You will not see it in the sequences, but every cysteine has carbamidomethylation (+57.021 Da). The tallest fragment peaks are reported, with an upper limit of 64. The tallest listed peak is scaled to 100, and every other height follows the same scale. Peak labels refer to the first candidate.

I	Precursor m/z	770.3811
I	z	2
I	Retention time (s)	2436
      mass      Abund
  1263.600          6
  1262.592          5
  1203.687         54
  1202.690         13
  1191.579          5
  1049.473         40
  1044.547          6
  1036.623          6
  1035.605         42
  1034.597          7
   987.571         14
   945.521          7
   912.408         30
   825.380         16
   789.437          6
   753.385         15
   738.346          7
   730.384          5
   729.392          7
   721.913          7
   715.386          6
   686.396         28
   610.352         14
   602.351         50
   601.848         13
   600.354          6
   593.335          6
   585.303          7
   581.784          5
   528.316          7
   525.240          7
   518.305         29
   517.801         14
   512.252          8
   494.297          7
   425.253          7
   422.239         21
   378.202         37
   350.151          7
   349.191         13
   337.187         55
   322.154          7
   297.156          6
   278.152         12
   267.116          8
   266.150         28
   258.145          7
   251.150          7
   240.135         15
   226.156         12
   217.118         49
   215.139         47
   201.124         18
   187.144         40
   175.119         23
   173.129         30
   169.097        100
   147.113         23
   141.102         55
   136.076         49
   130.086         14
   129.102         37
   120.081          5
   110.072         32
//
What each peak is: 147.11 [y1], 278.15 [y2], 349.19 [y3], 512.25 [y4], 738.35 [y6], 825.38 [y7], 912.41 [y8], 1049.47 [y9], 525.24 [y9 2+], 581.78 [y10 2+], 215.14 [b2], 378.20 [b3], 715.39 [b6], 1191.58 [b10], 1262.59 [b11], 129.10 [y1-H2O], 130.09 [y1-NH3], 187.14 [a2], 110.07 [imm(H)], 136.08 [imm(Y)], 1263.60 [b11 13C]
Hits:
1. TLYLHSSPEYAMK, probability 0.99
PTMs: none
Molecular formula: C70H106N16O21S
Mass error: +2.4 ppm
Explained intensity: 35%
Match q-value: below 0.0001
Protein match: Lysyl-tRNA synthetase-related protein GenX (MXAN_5579, Q1D0V5)
Species: Myxococcus xanthus
Order not shown by the fragments: T1-L2, P8-E9

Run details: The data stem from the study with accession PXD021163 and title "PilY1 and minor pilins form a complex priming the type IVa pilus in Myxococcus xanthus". Taxonomy: Myxococcus xanthus DK 1622. Experimental condition: strain: DK1622 derivative. Enzyme used for proteolysis: trypsin. Tandem mass spectra were obtained on Q Exactive.